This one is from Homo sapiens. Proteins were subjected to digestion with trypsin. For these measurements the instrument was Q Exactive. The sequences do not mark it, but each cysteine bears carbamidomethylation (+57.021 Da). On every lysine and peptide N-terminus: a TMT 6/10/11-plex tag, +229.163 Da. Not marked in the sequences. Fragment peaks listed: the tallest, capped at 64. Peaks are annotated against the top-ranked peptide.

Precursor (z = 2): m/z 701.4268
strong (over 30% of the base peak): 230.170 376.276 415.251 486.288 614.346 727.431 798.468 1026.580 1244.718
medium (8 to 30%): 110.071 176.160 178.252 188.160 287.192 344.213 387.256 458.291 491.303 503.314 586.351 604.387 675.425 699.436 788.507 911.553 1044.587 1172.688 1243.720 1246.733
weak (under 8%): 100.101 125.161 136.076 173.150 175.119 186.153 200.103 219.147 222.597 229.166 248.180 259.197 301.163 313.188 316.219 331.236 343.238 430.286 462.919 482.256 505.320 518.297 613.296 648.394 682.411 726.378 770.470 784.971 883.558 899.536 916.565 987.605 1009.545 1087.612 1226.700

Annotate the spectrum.
y1 +K 376.276, y2 +D 491.303, y3 +L 604.387, y4 +A 675.425, y5 +L 788.507, y6 +Q 916.565, y7 +A 987.605, b1 +G 287.192, b2 +G 344.213, b3 +A 415.251, b4 +A 486.288, b5 +Q 614.346, b6 +L 727.431, b7 +A 798.468, b8 +L 911.553, b9 +D 1026.580, y6-NH3 899.536, b9-NH3 1009.545, a1 259.197, a2 316.219, a3 387.256, a4 458.291, a5 586.351, a6 699.436, a7 770.470, a8 883.558, int. AQ 200.103, int. AQL 313.188, tag ion 230.170

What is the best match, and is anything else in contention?
GGAAQLALDK - 99%

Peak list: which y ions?
y1, y2, y3, y4, y5, y6 and y7.

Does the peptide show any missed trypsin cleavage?
None were missed.